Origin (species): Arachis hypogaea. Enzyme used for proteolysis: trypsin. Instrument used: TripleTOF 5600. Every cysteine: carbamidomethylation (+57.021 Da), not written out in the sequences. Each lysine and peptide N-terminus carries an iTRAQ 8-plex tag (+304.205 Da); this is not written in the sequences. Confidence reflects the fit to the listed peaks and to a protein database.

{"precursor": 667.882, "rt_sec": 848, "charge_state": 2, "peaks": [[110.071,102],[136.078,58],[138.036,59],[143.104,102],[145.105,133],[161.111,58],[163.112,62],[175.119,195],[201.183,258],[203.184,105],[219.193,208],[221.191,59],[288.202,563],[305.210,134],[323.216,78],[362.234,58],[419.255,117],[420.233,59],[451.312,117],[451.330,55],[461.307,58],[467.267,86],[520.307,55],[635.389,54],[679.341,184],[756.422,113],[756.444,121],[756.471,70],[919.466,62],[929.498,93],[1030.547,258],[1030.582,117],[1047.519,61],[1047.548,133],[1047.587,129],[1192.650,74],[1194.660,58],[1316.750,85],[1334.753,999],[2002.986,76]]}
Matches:
  TGGIIEGDIR | 90%
PTMs: only the fixed ones; Molecular formula: C50[13C]7H99N16[15N]O19; Matched intensity: 40%; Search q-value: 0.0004; Organism: Arachis hypogaea; Measured neutral mass: 1333.749 Da; Order taken from the database: I4-D8
Peaks accounted for:
| m/z | ion |
|---|---|
| 175.12 | y_1 +R |
| 288.20 | y_2 +I |
| 929.50 | y_9 |
| 520.31 | b_3 +TGG |
| 1047.55 | b_8 |
| 1334.75 | prec |
| 305.21 | tag ion |